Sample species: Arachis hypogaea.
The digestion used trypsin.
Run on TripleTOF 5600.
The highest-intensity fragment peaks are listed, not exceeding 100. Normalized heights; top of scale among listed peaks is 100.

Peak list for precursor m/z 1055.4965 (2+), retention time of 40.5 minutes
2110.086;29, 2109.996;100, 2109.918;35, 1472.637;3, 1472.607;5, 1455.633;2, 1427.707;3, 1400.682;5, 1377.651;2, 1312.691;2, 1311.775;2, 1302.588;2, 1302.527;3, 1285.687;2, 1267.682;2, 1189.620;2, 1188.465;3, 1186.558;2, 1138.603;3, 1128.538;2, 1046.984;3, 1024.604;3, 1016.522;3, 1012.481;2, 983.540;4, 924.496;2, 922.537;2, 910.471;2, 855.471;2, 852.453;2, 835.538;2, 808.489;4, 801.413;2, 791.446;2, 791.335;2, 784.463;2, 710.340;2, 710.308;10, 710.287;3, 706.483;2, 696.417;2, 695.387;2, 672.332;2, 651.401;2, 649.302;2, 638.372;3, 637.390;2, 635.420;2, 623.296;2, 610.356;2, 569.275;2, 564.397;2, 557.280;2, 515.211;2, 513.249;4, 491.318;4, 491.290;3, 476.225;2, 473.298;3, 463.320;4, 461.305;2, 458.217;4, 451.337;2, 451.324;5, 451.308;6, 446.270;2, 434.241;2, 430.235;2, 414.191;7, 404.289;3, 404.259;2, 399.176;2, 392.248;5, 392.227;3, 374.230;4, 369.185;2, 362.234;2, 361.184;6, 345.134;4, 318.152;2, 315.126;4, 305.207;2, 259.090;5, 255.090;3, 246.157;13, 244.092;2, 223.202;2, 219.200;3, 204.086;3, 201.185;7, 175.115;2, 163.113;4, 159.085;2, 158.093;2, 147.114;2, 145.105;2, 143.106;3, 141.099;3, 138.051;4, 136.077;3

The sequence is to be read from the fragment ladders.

The 2+ precursor ion, m/z 1055.4965, has neutral mass 2108.978 Da.

For the y series, read from the C-terminus and start from water plus a proton (19.018):
y1 175.115: +156.097 = R
y2 246.157: +71.042 = A
y3 361.184: +115.027 = D
y4 476.225: +115.041 = D
y5 623.296: +147.071 = F
y? 1302.527: +679.231 = residues not identified by this step
y? 1472.637: +170.110 = a gap that fits A + V, or G + L/I (order open)
Mass difference, last y ion to MH+: 637.35 = a gap that fits F + W, after taking off the terminal +304.21 (order open)

From a start of one proton (1.007), the b ions read from the N-terminal end:
b1 392.248: +391.241 = S with the terminal +304.21
b2 491.318: +99.070 = V
b3 638.372: +147.054 = F
b4 695.387: +57.015 = G
b5 808.489: +113.102 = L/I
b6 922.537: +114.048 = N
b8 1138.603: +216.066 = a gap that fits D + T, or E + S (order open)
b9 1285.687: +147.084 = F

Across the two ladders, b 1285.687 to the complement of y 623.296: 202.01 = residues not identified by this step

Reading, N- to C-terminus: [iTRAQ8plex]-SVFGLN(216.066 Da)F(202.01 Da)FDDAR (unresolved stretches are given as masses). L stands for leucine or isoleucine, which have the same mass.

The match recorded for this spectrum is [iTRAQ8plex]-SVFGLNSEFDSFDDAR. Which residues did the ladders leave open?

216.066 = SE (calculated 216.075)
202.01 = DS (calculated 202.059)
The peptide's calculated mass is 2108.996 Da.

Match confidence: almost certain, 99%
Peak assignments: 158.09 = y1-NH3 | 175.12 = y1 | 246.16 = y2 | 361.18 = y3 | 392.25 = b1 | 458.22 = y4-H2O | 463.32 = a2 | 473.30 = b2-H2O | 476.23 = y4 | 491.32 = b2 | 623.30 = y5 | 638.37 = b3 | 695.39 = b4 | 710.31 = y6 | 808.49 = b5 | 922.54 = b6 | 1046.98 = prec-NH3^2 | 1138.60 = b8 | 1188.47 = y10 | 1267.68 = b9-H2O | 1285.69 = b9 | 1302.53 = y11 | 1400.68 = b10 | 1455.63 = y13-NH3 | 1472.64 = y13 | 2110.00 = prec